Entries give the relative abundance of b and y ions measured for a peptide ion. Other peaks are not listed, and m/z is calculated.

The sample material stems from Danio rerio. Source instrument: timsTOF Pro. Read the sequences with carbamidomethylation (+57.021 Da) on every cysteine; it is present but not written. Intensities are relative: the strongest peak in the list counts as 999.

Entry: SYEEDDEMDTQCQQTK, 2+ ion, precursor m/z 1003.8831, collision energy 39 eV
380.1452	999	b3
504.2776	947	y4
509.1878	534	b4
624.2148	534	b5
664.3083	482	y5
739.2417	172	b6
792.3669	740	y6
868.2843	672	b7
893.4146	155	y7
999.3248	947	b8
1008.4415	465	y8
1114.3517	172	b9
1139.4819	534	y9

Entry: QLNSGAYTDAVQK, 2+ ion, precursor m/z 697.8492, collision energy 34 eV
242.1499	400	b2
275.1714	584	y2
356.1928	569	b3
374.2398	615	y3
443.2249	676	b4
445.2769	815	y4
560.3038	184	y5
571.2834	630	b6
661.3516	307	y6
824.4149	999	y7
895.4520	154	y8
952.4734	891	y9
1021.4585	338	b10
1039.5055	169	y10
1120.5270	184	b11
1153.5483	492	y11

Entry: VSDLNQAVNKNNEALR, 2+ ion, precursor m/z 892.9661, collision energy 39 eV
288.2030	908	y2
302.1347	872	b3
359.2401	636	y3
415.2187	836	b4
488.2827	999	y4
529.2617	636	b5
602.3256	400	y5
657.3203	818	b6
716.3686	254	y6
728.3574	799	b7
827.4258	872	b8
844.4636	926	y7
941.4687	672	b9
958.5065	182	y8
1057.5748	599	y9
1069.5636	400	b10
1128.6119	363	y10
1183.6066	164	b11
1256.6705	436	y11